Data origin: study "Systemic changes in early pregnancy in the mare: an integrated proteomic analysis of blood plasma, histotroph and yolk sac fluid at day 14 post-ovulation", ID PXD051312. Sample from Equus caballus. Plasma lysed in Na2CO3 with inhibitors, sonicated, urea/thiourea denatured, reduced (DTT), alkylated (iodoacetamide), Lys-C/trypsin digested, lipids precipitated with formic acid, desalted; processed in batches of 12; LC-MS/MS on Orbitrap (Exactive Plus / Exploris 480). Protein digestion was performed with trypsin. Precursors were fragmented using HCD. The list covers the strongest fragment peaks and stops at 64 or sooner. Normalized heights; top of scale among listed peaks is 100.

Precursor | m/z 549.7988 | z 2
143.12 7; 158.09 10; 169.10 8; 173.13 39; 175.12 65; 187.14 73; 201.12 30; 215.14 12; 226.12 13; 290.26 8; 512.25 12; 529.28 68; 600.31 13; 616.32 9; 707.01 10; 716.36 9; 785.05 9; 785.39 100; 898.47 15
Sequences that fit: {"LSIGQAPQER": 0.99}
Backbone bonds with an ion: 5 of 9
Protein's organism: Equus caballus
Observed mass: 1097.583 Da
Peak identities:
y1-17: 158.09
int(AP): 169.10
a2: 173.13
y1: 175.12
b2: 201.12
int(PQ): 226.12
y4-17: 512.25
y4: 529.28
y5: 600.31
y7: 785.39
y8: 898.47